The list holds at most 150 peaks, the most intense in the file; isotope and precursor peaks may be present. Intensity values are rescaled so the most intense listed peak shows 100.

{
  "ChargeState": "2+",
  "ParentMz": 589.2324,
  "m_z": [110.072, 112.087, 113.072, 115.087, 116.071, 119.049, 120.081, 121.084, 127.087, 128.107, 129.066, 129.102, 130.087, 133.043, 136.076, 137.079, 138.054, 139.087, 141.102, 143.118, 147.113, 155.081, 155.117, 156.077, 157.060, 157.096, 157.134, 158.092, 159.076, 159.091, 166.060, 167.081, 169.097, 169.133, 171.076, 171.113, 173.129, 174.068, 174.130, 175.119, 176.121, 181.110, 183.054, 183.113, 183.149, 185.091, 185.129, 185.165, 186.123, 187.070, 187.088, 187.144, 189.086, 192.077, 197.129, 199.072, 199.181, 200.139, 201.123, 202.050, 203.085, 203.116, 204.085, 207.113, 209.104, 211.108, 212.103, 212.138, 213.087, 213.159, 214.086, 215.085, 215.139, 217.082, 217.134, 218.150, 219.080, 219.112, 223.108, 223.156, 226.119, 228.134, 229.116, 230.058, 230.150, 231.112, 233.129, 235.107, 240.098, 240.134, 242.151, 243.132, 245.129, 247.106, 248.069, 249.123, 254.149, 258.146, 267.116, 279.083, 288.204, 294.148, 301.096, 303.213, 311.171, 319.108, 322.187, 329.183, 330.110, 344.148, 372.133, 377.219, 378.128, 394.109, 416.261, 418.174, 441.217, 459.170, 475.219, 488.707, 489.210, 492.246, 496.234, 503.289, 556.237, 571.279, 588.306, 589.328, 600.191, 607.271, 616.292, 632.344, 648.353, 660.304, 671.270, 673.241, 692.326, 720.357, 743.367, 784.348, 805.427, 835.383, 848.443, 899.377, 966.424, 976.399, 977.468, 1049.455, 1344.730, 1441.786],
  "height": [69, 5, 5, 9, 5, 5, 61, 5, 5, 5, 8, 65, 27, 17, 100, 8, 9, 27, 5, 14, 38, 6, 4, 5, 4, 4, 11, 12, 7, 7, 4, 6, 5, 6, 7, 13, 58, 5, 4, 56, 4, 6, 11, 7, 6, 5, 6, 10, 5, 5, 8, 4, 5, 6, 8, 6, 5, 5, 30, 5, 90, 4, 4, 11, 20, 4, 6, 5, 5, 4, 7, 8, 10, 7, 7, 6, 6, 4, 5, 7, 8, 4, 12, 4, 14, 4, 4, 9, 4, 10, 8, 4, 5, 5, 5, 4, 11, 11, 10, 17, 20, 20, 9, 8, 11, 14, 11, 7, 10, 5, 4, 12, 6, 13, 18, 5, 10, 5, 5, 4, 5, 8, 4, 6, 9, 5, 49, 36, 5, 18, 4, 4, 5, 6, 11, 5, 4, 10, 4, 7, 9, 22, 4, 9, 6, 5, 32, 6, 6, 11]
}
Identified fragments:
* 120.081 = imm(F)
* 121.084 = imm(F) 13C
* 129.102 = y1-H2O+
* 130.087 = y1-NH3+
* 147.113 = y1+
* 215.085 = b2-CH4SO+
* 230.150 = y2-CH4SO+
* 279.083 = b2+
* 294.148 = y2+
* 330.110 = b3-CH4SO+
* 377.219 = y3-CH4SO+
* 394.109 = b3+
* 441.217 = y3+
* 492.246 = y4-CH4SO+
* 556.237 = y4+
* 607.271 = y5-CH4SO+
* 671.270 = y5+
* 720.357 = y6-CH4SO+
* 784.348 = y6+
* 835.383 = y7-CH4SO+
* 899.377 = y7+
* 966.424 = y8-CH4SO+
Proposed sequence: M[+15.9949]MDIDDFM[+15.9949]K
Estimated confidence: 65%
Alternatives: MM[+15.9949]DIDDFM[+15.9949]K (30%)

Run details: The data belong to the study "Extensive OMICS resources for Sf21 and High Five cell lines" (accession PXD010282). Species listed for the study: Spodoptera frugiperda and Trichoplusia ni. Sample conditions: strain: Sf21; material: cells; extract: tryptic peptides, high pH reversed-phase prefractionated; method: MaxQuant Andromeda peak list, HCD FTMS. Cleaved with trypsin. Note that fragments of known charge are reported as if singly charged.